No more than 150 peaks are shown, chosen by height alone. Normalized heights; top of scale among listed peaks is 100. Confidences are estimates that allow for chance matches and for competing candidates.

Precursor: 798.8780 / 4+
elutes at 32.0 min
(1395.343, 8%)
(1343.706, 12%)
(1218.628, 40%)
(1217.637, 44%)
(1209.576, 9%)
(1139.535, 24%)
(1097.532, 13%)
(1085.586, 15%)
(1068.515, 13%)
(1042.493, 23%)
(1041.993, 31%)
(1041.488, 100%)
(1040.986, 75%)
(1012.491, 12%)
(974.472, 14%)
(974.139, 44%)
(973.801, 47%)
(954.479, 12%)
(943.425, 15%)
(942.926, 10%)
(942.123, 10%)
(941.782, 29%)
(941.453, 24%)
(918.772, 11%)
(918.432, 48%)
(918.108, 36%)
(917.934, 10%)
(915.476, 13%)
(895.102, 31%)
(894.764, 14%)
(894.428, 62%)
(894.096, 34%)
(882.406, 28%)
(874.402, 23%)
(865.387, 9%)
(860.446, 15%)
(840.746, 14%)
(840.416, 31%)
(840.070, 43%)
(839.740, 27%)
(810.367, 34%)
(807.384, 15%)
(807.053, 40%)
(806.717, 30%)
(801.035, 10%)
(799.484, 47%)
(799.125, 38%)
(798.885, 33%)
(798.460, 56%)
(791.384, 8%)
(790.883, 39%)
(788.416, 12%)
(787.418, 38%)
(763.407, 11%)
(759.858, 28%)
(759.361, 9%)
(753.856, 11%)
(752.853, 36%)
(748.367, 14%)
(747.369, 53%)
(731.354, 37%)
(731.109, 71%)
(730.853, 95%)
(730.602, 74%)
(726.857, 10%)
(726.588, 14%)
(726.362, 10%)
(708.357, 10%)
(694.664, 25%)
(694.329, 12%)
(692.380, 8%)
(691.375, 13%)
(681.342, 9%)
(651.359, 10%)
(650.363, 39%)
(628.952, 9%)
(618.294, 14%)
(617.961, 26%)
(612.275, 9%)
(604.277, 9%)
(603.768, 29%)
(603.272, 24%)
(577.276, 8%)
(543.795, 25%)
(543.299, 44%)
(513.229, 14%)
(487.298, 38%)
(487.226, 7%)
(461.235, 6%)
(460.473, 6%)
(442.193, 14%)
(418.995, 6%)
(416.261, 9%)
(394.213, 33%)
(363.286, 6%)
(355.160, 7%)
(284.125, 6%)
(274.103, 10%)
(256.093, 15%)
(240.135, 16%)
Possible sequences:
* ASDPAAYVSHLPVHQDGSC[Carbamidomethyl]N[Deamidated]GLQHYAALGR	very high, 99%
PTMs: carbamidomethylation on C19 and deamidation on N20 | Calculated mass: 3191.4843 Da | Share of listed intensity explained: 61% | Bond coverage: 20 of 29 | Protein: DNA-directed RNA polymerase, mitochondrial (POLRMT, O00411) | Order taken from the database: A1-S2, S9-H10, G17-N20, G21-L22, A27-R30
Peaks accounted for:
1041.49: y19++ isotope
730.85: y27++++ isotope
1040.99: y19++
730.60: y27++++
731.11: y27++++ 2nd isotope
894.43: y24+++ isotope
973.80: y27+++
974.14: y27+++ isotope
543.30: y10++
840.07: y23+++ isotope
807.05: y22+++ isotope
650.36: y6
487.30: y5
787.42: y7
731.35: y27++++ 3rd isotope
752.85: y14++
810.37: y15++
894.10: y24+++
394.21: y7++
895.10: y24+++ 3rd isotope
1041.99: y19++ 2nd isotope
806.72: y22+++
941.78: y26+++ isotope
839.74: y23+++
694.66: y19+++ isotope
941.45: y26+++
1042.49: y19++ 3rd isotope
874.40: y16++
240.14: int(PAA)
256.09: b3-H2O
807.38: y22+++ 2nd isotope
1085.59: y10
943.43: y17++ isotope
974.47: y27+++ 2nd isotope
513.23: b6
442.19: b5
894.76: y24+++ 2nd isotope
915.48: y8
1097.53: y20++
788.42: y7 isotope
694.33: y19+++
942.93: y17++
942.12: y26+++ 2nd isotope
274.10: b3
628.95: y17+++
1209.58: b12
865.39: y16-H2O++
759.36: y28++++
416.26: y4
577.28: int(PVHQD)
355.16: int(DPAA)
284.13: int(DPA)

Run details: Sample species: Homo sapiens. Sample conditions: run type: fraction series; strain: Hep3B; material: cells; health: hepatocellular carcinoma; method: Q Exactive, data-dependent LC-MS/MS; fraction: fraction 7. Note that fragmentation was by HCD.